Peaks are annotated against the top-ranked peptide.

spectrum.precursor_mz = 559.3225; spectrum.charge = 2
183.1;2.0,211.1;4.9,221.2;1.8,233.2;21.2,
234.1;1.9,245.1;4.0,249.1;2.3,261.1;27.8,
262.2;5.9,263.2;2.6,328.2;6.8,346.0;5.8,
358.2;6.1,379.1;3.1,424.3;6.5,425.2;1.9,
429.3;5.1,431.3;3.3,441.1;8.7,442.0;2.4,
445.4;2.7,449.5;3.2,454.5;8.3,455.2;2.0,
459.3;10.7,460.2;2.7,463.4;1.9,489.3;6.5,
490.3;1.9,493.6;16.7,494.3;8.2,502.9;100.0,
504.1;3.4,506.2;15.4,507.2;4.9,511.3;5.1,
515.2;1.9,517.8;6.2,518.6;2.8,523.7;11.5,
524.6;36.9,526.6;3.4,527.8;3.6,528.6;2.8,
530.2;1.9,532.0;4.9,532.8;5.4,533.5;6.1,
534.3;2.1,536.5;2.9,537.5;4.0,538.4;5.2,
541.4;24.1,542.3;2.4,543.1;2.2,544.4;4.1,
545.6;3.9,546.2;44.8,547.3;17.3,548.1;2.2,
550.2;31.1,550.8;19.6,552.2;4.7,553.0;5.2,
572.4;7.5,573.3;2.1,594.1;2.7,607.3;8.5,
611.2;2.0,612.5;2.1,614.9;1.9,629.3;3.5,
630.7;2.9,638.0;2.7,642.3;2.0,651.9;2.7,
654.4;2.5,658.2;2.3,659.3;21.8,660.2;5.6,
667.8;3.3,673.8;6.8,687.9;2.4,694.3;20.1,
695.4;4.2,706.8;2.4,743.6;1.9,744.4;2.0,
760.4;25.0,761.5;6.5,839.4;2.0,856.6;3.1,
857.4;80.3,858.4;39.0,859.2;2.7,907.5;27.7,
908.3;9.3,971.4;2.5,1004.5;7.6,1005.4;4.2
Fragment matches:
y5 489.3
y6 +G 546.2
y7 +I 659.3
y8 +T 760.4
y9 +F 907.5
y9++ 454.5
y10 +P 1004.5
y10++ 502.9
b2 +IP 211.1
b4 +FT 459.3
b5 +I 572.4
b6 +G 629.3
b9 +GGI 856.6
b4-H2O 441.1
a2 183.1
p-H2O++ 550.2
b4-H2O M+1 442.0
b4 M+1 460.2
y5 M+1 490.3
y6 M+1 547.3
b5 M+1 573.3
y7 M+1 660.2
y8 M+1 761.5
y9 M+1 908.3
y10 M+1 1005.4
Rank 1: IPFTIGGGISR, probability 99%
Calculated monoisotopic mass: 1116.6291 Da | Matched intensity: 40% | Protein: Imidazole glycerol phosphate synthase subunit HisF (hisF, A0ABT5US63) | Protein positions: 75-85

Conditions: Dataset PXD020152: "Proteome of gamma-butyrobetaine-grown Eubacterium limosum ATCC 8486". Species of origin: Eubacterium limosum. Sample conditions: strain: ATCC 8486; genome: CP019962.1; material: cells; treatment: gamma-butyrobetaine as growth substrate; dose: 50 mM; medium: defined anaerobic low salt medium. Proteins were proteolysed with trypsin. What were the spectra measured on? Orbitrap Fusion. Fragments were measured at unit resolution, so match them within 0.5 m/z.